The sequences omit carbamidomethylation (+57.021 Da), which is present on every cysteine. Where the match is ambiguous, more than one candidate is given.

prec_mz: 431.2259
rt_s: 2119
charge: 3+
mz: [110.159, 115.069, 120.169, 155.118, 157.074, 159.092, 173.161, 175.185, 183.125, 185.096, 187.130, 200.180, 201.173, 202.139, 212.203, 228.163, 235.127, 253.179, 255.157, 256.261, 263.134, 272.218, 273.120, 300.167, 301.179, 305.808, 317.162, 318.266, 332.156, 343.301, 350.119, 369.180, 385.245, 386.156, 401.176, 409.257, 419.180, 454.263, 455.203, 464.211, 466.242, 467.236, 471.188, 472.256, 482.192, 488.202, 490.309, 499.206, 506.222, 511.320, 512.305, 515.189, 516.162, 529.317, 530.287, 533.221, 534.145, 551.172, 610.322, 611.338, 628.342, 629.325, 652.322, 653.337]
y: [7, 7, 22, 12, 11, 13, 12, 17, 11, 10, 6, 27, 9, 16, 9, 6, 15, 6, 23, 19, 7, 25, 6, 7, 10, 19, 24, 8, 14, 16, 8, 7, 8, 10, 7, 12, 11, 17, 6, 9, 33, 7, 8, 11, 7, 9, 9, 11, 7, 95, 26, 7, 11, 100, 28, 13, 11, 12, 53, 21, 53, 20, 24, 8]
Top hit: SNDFSIVGSLPR
Confidence: possible, 60%
Next best: something else, possible, 40%
Assigned peaks:
y5: 529.32

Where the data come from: Conditions of this sample: run type: standard. For these spectra the fragmentation method was HCD. The peptides are synthetic standards.